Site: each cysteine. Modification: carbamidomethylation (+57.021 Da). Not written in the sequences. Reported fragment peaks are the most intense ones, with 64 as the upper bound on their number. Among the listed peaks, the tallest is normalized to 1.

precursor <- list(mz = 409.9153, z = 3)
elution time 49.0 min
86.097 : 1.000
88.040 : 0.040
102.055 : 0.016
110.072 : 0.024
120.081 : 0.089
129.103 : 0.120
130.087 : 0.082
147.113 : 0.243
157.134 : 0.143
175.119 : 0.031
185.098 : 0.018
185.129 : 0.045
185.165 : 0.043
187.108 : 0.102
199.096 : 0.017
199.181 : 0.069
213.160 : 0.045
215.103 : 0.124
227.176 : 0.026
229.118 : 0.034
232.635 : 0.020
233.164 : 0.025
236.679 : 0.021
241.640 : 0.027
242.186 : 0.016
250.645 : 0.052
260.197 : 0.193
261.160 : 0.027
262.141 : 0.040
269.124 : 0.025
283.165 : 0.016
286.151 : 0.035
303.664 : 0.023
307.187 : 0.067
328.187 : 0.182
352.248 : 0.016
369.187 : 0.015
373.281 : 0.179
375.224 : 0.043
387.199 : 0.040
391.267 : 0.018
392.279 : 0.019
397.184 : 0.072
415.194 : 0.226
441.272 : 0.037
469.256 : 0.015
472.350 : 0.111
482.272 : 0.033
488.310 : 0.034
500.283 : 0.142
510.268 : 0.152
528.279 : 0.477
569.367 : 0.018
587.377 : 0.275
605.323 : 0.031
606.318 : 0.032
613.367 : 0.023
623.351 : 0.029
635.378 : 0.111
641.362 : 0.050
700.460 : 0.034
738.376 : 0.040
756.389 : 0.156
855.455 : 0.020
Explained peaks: imm(L/I) (86.097) | b4 (528.279) | y5 (587.377) | y1 (147.113) | b3 (415.194) | y2 (260.197) | int. LDV (328.187) | y3 (373.281) | b6 (756.389) | b4-H2O (510.268) | a4 (500.283) | int. DV (215.103) | y1-H2O (129.103) | y4 (472.350) | int. DV-CO (187.108) | y1-NH3 (130.087) | b3-H2O (397.184) | int. LL-CO (199.181) | b5 (641.362) | int. VL (213.160) | int. VL-CO (185.165) | a3 (387.199) | b6-H2O (738.376) | imm(D) (88.040) | int. LLDV (441.272) | b2 (286.151) | int. LD (229.118) | y6 (700.460) | b5-H2O (623.351) | int. LL (227.176) | b2-NH3 (269.124) | a5 (613.367) | y4^2 (236.679) | b7 (855.455) | y5-H2O (569.367) | b3-H2O^2 (199.096) | y2-H2O (242.186) | a1 (102.055)
Plausible peptides:
* ERELLDVLIK (near certain)
Elemental formula: C55H98N14O17; Calculated monoisotopic mass: 1226.7234 Da; Precursor mass error: +0.5 ppm; Intensity explained: 82%; Bonds covered: 8 of 9; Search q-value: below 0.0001; Protein match: Bifunctional chorismate mutase/prephenate dehydratase (pheA, A0A6L9JQ60); Taxon: Photorhabdus laumondii; Measured neutral mass: 1226.724 Da; Order taken from the database: E1-R2

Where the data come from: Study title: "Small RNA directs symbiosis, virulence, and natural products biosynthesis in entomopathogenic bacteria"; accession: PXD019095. Species: Photorhabdus laumondii. Digestion was done with trypsin. Spectra from Q Exactive.